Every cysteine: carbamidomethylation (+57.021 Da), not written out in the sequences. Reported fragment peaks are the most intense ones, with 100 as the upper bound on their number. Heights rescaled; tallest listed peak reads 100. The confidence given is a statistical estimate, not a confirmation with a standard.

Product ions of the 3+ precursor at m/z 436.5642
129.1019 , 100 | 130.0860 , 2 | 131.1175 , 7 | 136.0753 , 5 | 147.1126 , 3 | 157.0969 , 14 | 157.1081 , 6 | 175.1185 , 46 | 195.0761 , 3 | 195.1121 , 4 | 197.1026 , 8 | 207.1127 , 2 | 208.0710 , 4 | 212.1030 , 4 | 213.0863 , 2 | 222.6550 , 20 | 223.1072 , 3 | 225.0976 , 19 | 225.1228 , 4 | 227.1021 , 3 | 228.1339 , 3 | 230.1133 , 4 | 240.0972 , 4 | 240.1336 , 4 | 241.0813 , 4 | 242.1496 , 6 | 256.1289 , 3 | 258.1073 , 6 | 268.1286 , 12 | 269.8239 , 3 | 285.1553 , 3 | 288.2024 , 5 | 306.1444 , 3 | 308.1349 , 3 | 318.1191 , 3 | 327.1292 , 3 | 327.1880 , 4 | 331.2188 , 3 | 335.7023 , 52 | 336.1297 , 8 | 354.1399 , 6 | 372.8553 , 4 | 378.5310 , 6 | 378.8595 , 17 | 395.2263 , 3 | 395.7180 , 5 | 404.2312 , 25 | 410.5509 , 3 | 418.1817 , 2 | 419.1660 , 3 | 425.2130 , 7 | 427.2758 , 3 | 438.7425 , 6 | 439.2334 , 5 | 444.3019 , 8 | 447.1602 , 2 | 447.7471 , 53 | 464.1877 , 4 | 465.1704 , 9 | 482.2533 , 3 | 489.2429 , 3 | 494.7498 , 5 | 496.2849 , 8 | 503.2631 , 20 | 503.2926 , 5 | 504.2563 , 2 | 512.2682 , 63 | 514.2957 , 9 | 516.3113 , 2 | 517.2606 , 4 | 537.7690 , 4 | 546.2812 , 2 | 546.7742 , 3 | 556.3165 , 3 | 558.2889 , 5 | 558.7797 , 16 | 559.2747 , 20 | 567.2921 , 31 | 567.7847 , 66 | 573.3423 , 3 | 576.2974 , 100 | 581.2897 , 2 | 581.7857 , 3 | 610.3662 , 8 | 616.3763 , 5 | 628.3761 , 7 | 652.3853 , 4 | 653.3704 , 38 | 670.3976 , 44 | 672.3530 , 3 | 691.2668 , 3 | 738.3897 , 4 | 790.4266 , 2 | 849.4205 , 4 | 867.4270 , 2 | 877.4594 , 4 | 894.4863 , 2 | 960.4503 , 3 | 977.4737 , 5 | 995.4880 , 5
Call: [+43.0058]-IQESHPELRR
How sure: 99%
Close rivals: -
PTMs: carbamylation on the N-terminus
Formula: C54H90N20O18
Calculated monoisotopic mass: 1306.6742 Da
Precursor mass error: -2.6 ppm
Matched intensity: 75%
Bonds covered: 9 of 9
Annotated peaks: 129.1019 is a1, 157.0969 is b1, 157.1081 is y1-H2O, 175.1185 is y1, 197.1026 is internal SH-CO, 222.6550 is y3++, 225.0976 is internal SH, 227.1021 is internal PE, 230.1133 is internal QE-CO, 240.0972 is internal QE-H2O, 258.1073 is internal QE, 268.1286 is b2-NH3, 285.1553 is b2, 327.1880 is y5-NH3++, 331.2188 is y2, 335.7023 is y5++, 336.1297 is internal ESH-H2O, 354.1399 is internal ESH, 395.2263 is y6-H2O++, 395.7180 is y6-NH3++, 404.2312 is y6++, 427.2758 is y3-NH3, 438.7425 is y7-H2O++, 439.2334 is y7-NH3++, 444.3019 is y3, 447.7471 is y7++, 496.2849 is internal PELR, 503.2631 is y8-H2O++, 512.2682 is y8++, 556.3165 is y4-NH3, 567.2921 is b9++, 567.7847 is y9-NH3++, 573.3423 is y4, 576.2974 is y9++, 652.3853 is y5-H2O, 653.3704 is y5-NH3, 670.3976 is y5, 790.4266 is y6-NH3, 877.4594 is y7-NH3, 894.4863 is y7, 977.4737 is b8

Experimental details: The origin of the sample is Homo sapiens. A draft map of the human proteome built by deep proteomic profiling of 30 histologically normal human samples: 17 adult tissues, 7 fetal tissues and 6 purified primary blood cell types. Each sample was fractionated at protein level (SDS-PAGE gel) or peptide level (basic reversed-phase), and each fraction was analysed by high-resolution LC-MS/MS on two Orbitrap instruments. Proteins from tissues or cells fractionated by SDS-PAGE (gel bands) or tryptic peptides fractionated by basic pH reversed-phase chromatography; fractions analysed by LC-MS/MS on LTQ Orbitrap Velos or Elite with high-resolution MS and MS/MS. The proteins underwent trypsin digestion. Fragmentation was done with HCD.